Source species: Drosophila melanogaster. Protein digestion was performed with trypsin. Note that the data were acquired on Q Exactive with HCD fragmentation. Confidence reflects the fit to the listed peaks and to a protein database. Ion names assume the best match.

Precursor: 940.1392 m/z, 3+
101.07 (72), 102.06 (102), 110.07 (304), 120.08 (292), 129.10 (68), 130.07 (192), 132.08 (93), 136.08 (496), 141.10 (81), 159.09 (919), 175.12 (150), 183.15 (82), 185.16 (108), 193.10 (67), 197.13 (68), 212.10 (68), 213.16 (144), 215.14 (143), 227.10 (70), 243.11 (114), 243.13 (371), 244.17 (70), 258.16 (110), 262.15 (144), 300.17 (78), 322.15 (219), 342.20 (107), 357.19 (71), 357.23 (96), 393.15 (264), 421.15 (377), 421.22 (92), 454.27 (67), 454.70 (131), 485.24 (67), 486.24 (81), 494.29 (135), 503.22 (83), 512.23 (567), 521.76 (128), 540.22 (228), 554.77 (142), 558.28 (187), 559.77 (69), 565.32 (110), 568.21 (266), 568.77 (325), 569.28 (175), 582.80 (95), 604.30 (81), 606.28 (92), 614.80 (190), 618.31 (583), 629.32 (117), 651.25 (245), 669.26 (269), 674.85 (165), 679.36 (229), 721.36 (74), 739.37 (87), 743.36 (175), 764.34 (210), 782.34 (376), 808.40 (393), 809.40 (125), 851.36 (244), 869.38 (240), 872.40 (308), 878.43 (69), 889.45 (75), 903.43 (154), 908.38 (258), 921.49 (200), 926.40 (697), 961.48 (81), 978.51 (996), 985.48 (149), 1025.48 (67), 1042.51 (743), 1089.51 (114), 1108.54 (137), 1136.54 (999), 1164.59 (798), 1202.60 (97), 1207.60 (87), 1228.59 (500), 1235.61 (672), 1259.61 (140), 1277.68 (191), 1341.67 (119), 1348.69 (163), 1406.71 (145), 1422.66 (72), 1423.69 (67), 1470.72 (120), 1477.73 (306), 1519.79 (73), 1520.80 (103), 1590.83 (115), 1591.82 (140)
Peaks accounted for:
y1 +R: 175.12
y2 +M[Oxidation]: 322.15
y3 +V: 421.22
y4 +H: 558.28
y5 +A: 629.32
y6 +N: 743.36
y7 +E: 872.40
y8 +I: 985.48
y9 +G: 1042.51
y9++: 521.76
y10 +W: 1228.59
y10++: 614.80
y11 +I: 1341.67
y12 +E: 1470.72
b4: 421.15
b5 +F: 568.21
b6 +T: 669.26
b7 +L: 782.34
b8 +S: 869.38
b9 +G: 926.40
b10++ +P: 512.23
b11 +L: 1136.54
b11++: 568.77
b12 +V: 1235.61
b12++: 618.31
b13 +L: 1348.69
b13++: 674.85
b14 +E: 1477.73
b14++: 739.37
b15 +I: 1590.83
y2-CH4SO: 258.16
y5-CH4SO: 565.32
y6-CH4SO: 679.36
y7-CH4SO: 808.40
y8-CH4SO: 921.49
y9-CH4SO: 978.51
y9-NH3: 1025.48
y10-CH4SO: 1164.59
y10-CH4SO++: 582.80
y10-NH3++: 606.28
y11-CH4SO: 1277.68
y12-CH4SO: 1406.71
b6-H2O: 651.25
b7-H2O: 764.34
b8-H2O: 851.36
b9-H2O: 908.38
b9-H2O++: 454.70
b10-H2O++: 503.22
b11-H2O++: 559.77
a4: 393.15
a5: 540.22
a11: 1108.54
a12: 1207.60
int LV-CO: 185.16
int TL-H2O: 197.13
int LV: 213.16
int TL: 215.14
int LE: 243.13
int IW: 300.17
int VLE: 342.20
int EIWG: 486.24
Imm-Q: 101.07
Imm-E: 102.06
Imm-H: 110.07
Imm-F: 120.08
Imm-W: 159.09
b15 M+1: 1591.82
Candidate: [Gln->pyro-Glu]-QGDHFTLSGPLVLEIWGIENAHVM[Oxidation]R 0.99
Modified residues: cyclisation to pyroglutamate on the N-terminus and oxidation on M24 | Molecular formula: C127H192N34O37S | Monoisotopic mass: 2817.3908 Da | Mass error: +1.8 ppm | Bonds covered: 21 of 24 | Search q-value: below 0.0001 | Measured neutral mass: 2817.396 Da